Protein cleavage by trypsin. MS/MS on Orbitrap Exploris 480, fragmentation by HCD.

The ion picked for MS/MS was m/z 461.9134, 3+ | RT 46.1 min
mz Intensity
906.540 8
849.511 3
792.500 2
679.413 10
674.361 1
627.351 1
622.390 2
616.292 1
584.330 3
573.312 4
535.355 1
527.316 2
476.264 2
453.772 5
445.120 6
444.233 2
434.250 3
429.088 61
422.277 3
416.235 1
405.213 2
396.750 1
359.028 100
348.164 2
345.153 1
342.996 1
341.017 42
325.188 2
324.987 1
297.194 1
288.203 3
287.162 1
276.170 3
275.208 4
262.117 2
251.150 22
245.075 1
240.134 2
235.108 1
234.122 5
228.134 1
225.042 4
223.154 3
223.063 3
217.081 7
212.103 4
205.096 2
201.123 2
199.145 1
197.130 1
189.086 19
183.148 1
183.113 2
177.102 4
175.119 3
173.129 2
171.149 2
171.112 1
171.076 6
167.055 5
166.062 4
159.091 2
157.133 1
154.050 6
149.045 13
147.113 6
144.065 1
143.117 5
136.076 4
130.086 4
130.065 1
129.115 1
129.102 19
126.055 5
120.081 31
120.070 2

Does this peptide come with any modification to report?
No, there is none to report.

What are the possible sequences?
SEGGFGGLGSLFKK
Reliability: secure

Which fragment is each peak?
120.081 Imm-F
189.086 a2
129.102 y1-18
679.413 y6
906.540 y9
217.081 b2
147.113 y1
453.772 y9(2+)
130.086 y1-17
275.208 y2
849.511 y8
422.277 y3
584.330 y12(2+)
262.117 int(GGF)
792.500 y7
622.390 y5
527.316 y10(2+)
405.213 int(GSLF)
535.355 y4
396.750 y7(2+)
228.134 int(GGL)

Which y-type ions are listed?
y1, y2, y3, y4, y5, y6, y7, y8, y9, y10 and y12.

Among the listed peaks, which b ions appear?
b2.